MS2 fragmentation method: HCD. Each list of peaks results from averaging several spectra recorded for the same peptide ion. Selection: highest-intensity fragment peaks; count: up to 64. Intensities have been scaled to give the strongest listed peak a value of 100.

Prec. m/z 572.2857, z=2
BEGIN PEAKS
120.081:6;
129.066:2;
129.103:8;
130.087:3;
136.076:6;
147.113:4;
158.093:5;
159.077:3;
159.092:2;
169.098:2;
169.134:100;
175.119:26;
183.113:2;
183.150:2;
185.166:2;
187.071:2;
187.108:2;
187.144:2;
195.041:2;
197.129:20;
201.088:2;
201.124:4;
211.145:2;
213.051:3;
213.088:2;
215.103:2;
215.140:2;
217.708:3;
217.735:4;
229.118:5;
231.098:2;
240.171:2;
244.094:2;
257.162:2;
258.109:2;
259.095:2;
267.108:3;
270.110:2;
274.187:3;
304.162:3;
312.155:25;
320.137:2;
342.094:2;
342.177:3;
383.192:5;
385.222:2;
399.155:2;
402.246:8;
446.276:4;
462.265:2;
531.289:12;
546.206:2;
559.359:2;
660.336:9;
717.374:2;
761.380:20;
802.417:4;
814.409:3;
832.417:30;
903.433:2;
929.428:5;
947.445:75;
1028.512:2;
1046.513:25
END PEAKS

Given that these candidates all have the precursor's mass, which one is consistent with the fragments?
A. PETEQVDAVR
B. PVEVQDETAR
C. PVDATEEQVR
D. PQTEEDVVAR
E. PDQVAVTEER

Candidate C. b and y ions matched in the spectrum: 3 for A, 4 for B, 12 for C, 2 for D and 4 for E.

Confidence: 99%
Fragment annotation:
y1: 175.119
y2: 274.187
y3: 402.246
y4: 531.289
y5: 660.336
y6: 761.380
y7: 832.417
y8: 947.445
y9: 1046.513
b2: 197.129
b3: 312.155
b4: 383.192
y1-NH3: 158.093
y2-NH3: 257.162
y3-NH3: 385.222
y7-H2O: 814.409
y8-H2O: 929.428
a2: 169.134
internal-DA-CO: 159.077
internal-DA: 187.071
internal-VD-CO: 187.108
internal-TE-H2O: 213.088
internal-VD: 215.103
internal-TE: 231.098
internal-EQ: 258.109
internal-EE: 259.095